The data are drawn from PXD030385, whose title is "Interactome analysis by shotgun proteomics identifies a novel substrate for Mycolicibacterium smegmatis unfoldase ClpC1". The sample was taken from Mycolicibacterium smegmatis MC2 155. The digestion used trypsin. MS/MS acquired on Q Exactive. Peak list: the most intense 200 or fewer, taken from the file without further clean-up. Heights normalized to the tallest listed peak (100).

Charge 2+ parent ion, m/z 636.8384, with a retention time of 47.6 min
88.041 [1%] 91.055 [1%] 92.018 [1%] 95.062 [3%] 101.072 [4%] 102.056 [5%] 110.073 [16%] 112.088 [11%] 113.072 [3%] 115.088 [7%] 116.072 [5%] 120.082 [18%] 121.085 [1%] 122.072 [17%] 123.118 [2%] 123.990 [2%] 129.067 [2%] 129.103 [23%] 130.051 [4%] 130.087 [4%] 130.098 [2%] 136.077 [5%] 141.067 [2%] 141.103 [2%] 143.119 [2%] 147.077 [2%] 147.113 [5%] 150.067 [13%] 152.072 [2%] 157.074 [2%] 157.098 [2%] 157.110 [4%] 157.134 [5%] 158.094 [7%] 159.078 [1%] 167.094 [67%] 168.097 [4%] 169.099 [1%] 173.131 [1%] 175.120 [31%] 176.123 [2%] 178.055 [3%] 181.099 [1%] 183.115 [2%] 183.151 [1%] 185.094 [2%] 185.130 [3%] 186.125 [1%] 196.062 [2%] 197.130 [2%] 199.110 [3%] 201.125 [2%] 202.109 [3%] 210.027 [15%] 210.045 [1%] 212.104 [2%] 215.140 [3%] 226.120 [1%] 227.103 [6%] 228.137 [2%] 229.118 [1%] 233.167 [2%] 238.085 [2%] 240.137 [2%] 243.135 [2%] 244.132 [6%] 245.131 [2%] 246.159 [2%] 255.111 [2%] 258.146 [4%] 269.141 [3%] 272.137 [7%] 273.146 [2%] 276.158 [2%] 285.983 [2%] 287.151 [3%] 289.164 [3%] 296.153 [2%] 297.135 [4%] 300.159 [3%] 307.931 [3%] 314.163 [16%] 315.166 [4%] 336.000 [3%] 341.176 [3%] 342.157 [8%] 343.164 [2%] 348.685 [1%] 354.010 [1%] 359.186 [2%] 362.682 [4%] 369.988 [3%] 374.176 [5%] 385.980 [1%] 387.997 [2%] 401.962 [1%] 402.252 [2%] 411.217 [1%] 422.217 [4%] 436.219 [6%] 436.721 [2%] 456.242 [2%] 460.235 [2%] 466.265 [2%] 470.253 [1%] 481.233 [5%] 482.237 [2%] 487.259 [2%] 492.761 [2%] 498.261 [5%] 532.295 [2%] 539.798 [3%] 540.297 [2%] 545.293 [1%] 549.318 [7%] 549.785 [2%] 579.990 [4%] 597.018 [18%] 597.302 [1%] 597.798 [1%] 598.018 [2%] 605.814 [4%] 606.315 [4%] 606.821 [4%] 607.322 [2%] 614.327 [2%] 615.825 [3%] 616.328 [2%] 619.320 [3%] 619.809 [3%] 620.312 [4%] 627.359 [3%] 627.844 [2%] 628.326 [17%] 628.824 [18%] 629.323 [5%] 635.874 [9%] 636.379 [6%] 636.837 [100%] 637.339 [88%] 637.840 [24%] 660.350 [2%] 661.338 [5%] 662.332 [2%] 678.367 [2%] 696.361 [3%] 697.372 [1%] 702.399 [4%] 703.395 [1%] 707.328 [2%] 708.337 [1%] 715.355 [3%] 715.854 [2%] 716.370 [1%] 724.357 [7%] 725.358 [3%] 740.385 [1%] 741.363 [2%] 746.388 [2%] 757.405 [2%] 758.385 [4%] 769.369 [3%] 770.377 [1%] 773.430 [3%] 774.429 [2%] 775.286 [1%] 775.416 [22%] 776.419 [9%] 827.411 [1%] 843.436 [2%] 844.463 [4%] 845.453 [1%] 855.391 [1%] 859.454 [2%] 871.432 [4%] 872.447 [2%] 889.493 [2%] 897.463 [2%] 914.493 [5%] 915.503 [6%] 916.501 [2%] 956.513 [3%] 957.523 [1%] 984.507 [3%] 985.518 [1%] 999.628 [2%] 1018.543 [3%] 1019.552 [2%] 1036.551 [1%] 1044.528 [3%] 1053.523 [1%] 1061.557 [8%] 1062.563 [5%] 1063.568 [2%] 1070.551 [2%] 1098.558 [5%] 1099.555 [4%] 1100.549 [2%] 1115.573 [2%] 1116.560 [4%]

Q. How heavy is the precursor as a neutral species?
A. In daltons, 1271.662, from (m/z − 1.00728) × 2.

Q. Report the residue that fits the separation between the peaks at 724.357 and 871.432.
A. The spacing of 147.075 matches phenylalanine (F), whose residue mass is 147.068.

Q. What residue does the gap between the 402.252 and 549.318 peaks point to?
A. A difference of 147.066 is observed; it matches phenylalanine (F), residue mass 147.068.

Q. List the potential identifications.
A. [Carbamidomethyl]-HFRPEFLNR
Chance of being right: 85%

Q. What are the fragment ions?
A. 175.12 is y1+, 289.16 is y2+, 402.25 is y3+, 549.32 is y4+, 678.37 is y5+, 775.42 is y6+, 466.27 is y7++, 539.80 is y8++, 342.16 is b2+, 498.26 is b3+, 724.36 is b5+, 362.68 is b5++, 871.43 is b6+, 436.22 is b6++, 984.51 is b7+, 492.76 is b7++, 1098.56 is b8+, 549.79 is b8++, 157.11 is y1-H2O+, 158.09 is y1-NH3+, 272.14 is y2-NH3+, 532.30 is y4-NH3+, 660.35 is y5-H2O+, 661.34 is y5-NH3+, 757.41 is y6-H2O+, 758.39 is y6-NH3+, 914.49 is y7-NH3+, 1061.56 is y8-NH3+, 481.23 is b3-NH3+, 707.33 is b5-NH3+, 167.09 is a1+, 314.16 is a2+, 696.36 is a5+, 843.44 is a6+, 956.51 is a7+, 628.33 is parent-NH3++, 636.84 is parent++, 199.11 is int PE-CO, 227.10 is int PE, 228.14 is int LN, 374.18 is int PEF, 487.26 is int PEFL, 102.06 is imm(E), 110.07 is imm(H), 112.09 is imm(R-NH3), 120.08 is imm(F), 121.09 is imm(F) iso1, 168.10 is a1+ iso1, 176.12 is y1+ iso1, 315.17 is a2+ iso1, 343.16 is b2+ iso1, 436.72 is b6++ iso1, 482.24 is b3-NH3+ iso1, 540.30 is y8++ iso1, 628.82 is parent-NH3++ iso1, 629.32 is parent-NH3++ iso2, 637.34 is parent++ iso1, 637.84 is parent++ iso2, 708.34 is b5-NH3+ iso1, 725.36 is b5+ iso1, 776.42 is y6+ iso1, 957.52 is a7+ iso1, 985.52 is b7+ iso1, 1062.56 is y8-NH3+ iso1, 1063.57 is y8-NH3+ iso2, 1099.56 is b8+ iso1, 1100.55 is b8+ iso2

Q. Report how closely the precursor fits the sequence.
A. From the calculated m/z, 636.8334, an error of +7.8 ppm follows.